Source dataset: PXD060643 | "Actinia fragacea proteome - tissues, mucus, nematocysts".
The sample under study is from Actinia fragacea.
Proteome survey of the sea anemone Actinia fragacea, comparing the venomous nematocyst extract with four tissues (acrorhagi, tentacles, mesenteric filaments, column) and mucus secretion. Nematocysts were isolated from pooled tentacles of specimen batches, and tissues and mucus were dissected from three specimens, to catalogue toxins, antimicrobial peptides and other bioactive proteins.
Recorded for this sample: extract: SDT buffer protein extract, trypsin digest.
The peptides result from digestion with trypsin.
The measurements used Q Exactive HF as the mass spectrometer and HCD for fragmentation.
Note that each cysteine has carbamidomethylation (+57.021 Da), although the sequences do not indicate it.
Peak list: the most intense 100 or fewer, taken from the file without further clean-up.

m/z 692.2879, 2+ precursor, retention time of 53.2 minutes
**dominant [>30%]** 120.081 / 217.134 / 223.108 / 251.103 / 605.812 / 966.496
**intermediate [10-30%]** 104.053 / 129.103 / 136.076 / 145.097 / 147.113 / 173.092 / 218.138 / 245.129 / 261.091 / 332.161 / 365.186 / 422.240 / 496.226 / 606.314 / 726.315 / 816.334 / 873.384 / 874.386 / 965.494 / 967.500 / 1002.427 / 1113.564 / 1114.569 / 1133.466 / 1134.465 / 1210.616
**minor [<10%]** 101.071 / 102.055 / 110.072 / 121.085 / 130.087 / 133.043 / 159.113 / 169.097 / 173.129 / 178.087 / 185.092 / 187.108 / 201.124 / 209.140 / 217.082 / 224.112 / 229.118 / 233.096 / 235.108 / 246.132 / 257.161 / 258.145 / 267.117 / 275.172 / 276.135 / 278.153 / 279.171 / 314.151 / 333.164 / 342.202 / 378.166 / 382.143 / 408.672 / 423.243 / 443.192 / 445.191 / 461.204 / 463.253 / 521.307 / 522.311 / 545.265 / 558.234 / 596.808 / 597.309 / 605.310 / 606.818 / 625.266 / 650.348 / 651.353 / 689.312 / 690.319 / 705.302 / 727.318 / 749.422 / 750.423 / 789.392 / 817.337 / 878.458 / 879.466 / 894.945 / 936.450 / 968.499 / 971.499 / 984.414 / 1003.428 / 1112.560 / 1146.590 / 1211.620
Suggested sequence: SYMEFTEMSMK, high
Elemental formula: C59H90N12O20S3; Precursor mass error: +4.0 ppm; Bond coverage: 9 of 10; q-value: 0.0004; Neutral mass: 1382.561 Da; Order not shown by the fragments: S1-Y2
Ion assignments:
imm E: 102.055
imm M: 104.053
imm F: 120.081
imm F+i: 121.085
y1-H2O: 129.103
y1-NH3: 130.087
imm Y: 136.076
y1: 147.113
a2: 223.108
a2+i: 224.112
b2: 251.103
y2: 278.153
y3: 365.186
int. EFT: 378.166
b3: 382.143
y4: 496.226
y9-H2O(2+): 558.234
y5: 625.266
y6: 726.315
y6+i: 727.318
y7: 873.384
y7+i: 874.386
y8-H2O: 984.414
y8: 1002.427
y8+i: 1003.428
y9: 1133.466
y9+i: 1134.465
Probable co-eluting peptide: TAPFSEVEVFQK, charge 2, m/z 691.36; its peaks: b2 173.092, y2 275.172, y3 422.240, y4 521.307, y5 650.348, y6 749.422, y7 878.458, y8 965.494, y9 1112.560